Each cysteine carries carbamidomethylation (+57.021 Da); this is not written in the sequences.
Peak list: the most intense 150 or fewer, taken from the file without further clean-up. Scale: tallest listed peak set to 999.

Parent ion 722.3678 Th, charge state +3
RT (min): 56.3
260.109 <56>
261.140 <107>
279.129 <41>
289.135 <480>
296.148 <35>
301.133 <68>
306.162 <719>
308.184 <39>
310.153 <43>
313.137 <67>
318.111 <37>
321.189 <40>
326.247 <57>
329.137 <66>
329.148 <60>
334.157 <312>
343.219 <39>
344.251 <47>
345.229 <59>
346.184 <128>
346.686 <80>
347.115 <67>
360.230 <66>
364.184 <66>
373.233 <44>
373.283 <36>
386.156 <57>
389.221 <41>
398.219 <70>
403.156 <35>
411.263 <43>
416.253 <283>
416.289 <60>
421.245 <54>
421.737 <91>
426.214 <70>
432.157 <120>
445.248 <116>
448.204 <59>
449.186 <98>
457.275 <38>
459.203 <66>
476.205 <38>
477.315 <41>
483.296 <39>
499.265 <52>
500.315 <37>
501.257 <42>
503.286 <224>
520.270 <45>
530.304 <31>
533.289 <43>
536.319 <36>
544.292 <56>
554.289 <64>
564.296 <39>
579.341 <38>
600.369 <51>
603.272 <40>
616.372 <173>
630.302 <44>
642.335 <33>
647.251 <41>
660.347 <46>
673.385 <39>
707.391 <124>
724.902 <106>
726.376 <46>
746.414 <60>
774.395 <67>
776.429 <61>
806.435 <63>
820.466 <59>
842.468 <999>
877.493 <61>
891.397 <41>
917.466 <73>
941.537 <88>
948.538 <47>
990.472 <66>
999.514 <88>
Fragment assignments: internal YH = 301.133, a2 = 306.162, b2 = 334.157, internal FIV = 360.230, internal HFI = 398.219, y4 = 416.253, y8++ = 421.737, internal YHF = 448.204, b3 = 449.186, y5 = 503.286, y6 = 616.372, b5-NH3 = 647.251, y8 = 842.468, y9 = 941.537
Proposed peptide: WFDTNYHFIVPELSPATK (strong)
Precursor error: +8.6 ppm; Matched intensity: 44%; Backbone bonds with an ion: 7 of 17; Measured neutral mass: 2164.082 Da

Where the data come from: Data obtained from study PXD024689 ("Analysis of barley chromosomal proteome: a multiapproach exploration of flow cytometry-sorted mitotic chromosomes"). Derived from Hordeum vulgare. The study characterises the proteome of barley mitotic metaphase chromosomes purified by flow cytometric sorting, testing several nuclease-assisted protein extraction and peptide fractionation protocols. Enrichment of chromosomal proteins was assessed against the original root-tip homogenate and the chromosome-depleted fraction. Protein digestion was performed with trypsin. MS used: maXis.